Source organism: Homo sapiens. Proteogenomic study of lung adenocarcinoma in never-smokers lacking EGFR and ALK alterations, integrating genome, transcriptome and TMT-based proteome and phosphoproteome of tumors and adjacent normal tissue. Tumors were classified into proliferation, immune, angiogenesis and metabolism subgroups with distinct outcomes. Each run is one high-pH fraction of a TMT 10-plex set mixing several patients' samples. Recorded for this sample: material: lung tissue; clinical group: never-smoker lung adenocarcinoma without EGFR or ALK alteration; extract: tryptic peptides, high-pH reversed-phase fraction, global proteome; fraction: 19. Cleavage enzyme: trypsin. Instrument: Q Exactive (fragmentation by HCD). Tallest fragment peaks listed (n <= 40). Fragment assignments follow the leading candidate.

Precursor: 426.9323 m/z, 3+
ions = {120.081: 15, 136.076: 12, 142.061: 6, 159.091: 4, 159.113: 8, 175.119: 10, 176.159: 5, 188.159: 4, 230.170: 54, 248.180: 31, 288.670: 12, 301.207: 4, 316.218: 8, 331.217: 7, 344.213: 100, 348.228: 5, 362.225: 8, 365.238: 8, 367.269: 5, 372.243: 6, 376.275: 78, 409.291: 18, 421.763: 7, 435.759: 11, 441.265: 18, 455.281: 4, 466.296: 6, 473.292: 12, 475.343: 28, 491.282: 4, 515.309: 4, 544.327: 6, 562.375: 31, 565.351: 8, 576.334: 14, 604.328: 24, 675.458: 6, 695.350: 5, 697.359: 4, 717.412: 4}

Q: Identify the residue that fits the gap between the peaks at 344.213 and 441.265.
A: A residue mass of 97.053, that of proline (P), matches the observed gap of 97.052.

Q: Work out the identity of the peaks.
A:
* 376.275 = y1 +K[TMT6plex]
* 475.343 = y2 +V
* 562.375 = y3 +S
* 675.458 = y4 +L
* 344.213 = b1 +[TMT6plex]-N
* 441.265 = b2 +P
* 604.328 = b3 +Y
* 717.412 = b4 +L
* 316.218 = a1
* 576.334 = a3
* 136.076 = imm Y
* 230.170 = whole tag

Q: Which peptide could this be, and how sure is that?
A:
* [TMT6plex]-NPYLSVK[TMT6plex] | confident